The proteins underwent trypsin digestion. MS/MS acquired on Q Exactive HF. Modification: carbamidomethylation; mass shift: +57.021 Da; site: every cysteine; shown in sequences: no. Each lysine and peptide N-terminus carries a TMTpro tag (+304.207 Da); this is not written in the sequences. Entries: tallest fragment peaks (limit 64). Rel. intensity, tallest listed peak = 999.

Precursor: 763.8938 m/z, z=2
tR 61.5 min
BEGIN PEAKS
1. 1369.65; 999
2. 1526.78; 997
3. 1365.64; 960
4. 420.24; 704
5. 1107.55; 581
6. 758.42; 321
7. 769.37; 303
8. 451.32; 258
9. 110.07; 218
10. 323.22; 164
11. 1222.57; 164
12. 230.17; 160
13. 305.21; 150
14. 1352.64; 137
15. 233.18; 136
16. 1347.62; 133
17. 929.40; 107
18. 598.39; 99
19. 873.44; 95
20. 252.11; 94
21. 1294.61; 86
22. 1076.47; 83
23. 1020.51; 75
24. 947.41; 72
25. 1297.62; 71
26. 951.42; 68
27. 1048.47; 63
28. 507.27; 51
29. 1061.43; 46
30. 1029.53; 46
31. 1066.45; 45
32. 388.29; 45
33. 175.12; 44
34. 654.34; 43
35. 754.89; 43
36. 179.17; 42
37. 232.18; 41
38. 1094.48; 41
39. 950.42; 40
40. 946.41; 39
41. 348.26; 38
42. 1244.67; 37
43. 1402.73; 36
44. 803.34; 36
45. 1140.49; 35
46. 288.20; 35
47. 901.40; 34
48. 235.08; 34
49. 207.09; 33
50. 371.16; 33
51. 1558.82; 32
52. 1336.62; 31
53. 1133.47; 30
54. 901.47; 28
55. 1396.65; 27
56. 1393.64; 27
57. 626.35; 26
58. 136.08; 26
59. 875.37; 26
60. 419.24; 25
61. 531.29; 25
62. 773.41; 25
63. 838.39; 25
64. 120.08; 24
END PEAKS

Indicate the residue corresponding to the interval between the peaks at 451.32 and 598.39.
Gap of 147.07 observed, consistent with residue mass 147.07 for phenylalanine (F).

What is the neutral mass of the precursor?
1525.773 Da, which is the difference m/z − 1.00728 multiplied by 2.

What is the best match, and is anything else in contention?
N[Deamidated]SFDCFK 99%

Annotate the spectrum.
451.32 y1 +K; 598.39 y2 +F; 758.42 y3 +C; 873.44 y4 +D; 1020.51 y5 +F; 1107.55 y6 +S; 420.24 b1 +N[Deamidated]; 507.27 b2 +S; 654.34 b3 +F; 769.37 b4 +D; 929.40 b5 +C; 1076.47 b6 +F; 626.35 a3; 901.40 a5; 1048.47 a6; 754.89 prec-H2O²⁺; 1526.78 prec; 120.08 F immonium; 305.21 intact tag

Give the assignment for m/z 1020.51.
Assignment for m/z 1020.51: y5, i.e. the last 5 residues (FDCFK), charge 1+.

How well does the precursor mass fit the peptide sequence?
Calculated m/z: 763.8939; error: -0.1 ppm.

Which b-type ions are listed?
b1, b2, b3, b4, b5 and b6.

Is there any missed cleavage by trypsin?
Zero missed sites.